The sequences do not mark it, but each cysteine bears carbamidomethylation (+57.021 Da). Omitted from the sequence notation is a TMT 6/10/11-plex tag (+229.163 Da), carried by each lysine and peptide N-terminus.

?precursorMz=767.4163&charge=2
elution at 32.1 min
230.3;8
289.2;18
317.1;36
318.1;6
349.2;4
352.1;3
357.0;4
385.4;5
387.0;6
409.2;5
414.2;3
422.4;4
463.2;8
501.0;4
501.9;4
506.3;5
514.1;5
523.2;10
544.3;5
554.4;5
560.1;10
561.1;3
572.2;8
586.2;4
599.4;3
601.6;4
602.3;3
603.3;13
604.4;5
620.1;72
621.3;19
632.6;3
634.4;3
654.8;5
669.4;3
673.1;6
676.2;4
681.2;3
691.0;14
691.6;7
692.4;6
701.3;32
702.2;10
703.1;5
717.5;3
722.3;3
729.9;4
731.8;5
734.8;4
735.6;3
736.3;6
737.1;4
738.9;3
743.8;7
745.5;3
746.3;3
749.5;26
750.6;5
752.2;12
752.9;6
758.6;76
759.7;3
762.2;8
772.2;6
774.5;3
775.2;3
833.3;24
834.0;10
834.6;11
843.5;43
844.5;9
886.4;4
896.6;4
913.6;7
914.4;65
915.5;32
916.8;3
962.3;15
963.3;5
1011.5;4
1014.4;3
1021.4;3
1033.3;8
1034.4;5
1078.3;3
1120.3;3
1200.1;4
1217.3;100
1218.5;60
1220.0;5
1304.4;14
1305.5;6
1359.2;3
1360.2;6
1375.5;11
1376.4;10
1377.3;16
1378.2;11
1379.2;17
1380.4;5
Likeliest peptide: SPSAEAAAPPPGPR [0.99]
Modifications: only the fixed ones | Calculated monoisotopic mass: 1532.8150 Da | Explained intensity: 64% | Bond coverage: 9 of 13 | Protein: G protein-regulated inducer of neurite outgrowth 1 (Gprin1, Q3UNH4) | Residues: 691-704 | Taxon: Mus musculus | Measured neutral mass: 1532.818 Da | Residues whose order the peaks leave open: P10-R14
Fragment ions: {"y5": 523.2, "y6 +P": 620.1, "y7 +A": 691.0, "y8 +A": 762.2, "y9 +A": 833.3, "y10 +E": 962.3, "y11 +A": 1033.3, "y12 +S": 1120.3, "y13 +P": 1217.3, "b1 +S": 317.1, "b2 +P": 414.2, "b3 +S": 501.0, "b4 +A": 572.2, "b5 +E": 701.3, "b6 +A": 772.2, "b7 +A": 843.5, "b8 +A": 914.4, "b9 +P": 1011.5, "y6-NH3": 603.3, "a1": 289.2, "a4": 544.3, "prec-H2O^2": 758.6, "y6-NH3+i": 604.4, "y6+i": 621.3, "b5+i": 702.2, "b7+i": 844.5, "b8+i": 915.5, "y10+i": 963.3, "y11+i": 1034.4, "y13+i": 1218.5}

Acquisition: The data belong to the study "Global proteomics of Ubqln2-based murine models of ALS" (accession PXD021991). The study's record names Homo sapiens and Mus musculus. Experimental condition: material: hippocampus; tmt channels: Ubqln2 knockout and wild type littermates mixed; method: TMT10-plex SPS-MS3, Orbitrap Fusion; fraction: 7. enzyme=trypsin. Ions fragmented via CID. Low-resolution MS/MS; allow 0.5 m/z on fragment masses.